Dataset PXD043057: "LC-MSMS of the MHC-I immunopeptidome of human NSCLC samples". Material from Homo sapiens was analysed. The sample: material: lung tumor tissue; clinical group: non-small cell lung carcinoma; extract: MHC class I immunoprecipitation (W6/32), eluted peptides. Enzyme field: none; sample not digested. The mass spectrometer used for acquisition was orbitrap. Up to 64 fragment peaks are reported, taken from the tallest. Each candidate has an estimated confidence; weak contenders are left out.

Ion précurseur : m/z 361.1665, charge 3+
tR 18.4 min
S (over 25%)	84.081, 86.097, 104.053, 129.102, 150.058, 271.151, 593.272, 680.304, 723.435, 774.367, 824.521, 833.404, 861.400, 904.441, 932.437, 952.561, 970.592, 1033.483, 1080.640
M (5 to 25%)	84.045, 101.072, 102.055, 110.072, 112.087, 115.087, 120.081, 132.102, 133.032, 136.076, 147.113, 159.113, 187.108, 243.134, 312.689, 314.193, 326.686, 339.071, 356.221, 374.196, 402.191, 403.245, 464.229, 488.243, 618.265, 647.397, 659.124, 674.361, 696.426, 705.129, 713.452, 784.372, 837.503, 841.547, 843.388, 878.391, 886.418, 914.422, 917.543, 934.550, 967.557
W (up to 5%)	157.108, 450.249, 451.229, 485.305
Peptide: RNMSERSAM, secure
Modified residues: none | Calculated mass: 1080.4804 Da | Precursor mass error: -2.6 ppm | Matched intensity: 48% | Backbone bonds with an ion: 7 of 8 | Protein match: Protein PML (PML, P29590) | Position in protein: 736-744 | Taxon: Homo sapiens | Observed mass: 1080.478 Da
Annotation:
mz,ion
84.045,imm. E-H2O
102.055,imm. E
104.053,imm. M
112.087,imm. R-NH3
150.058,y1
271.151,b2
374.196,a3
402.191,b3
464.229,y4
593.272,y5
618.265,b5
680.304,y6
774.367,b6
833.404,a7
843.388,b7-H2O
861.400,b7
904.441,a8
914.422,b8-H2O
932.437,b8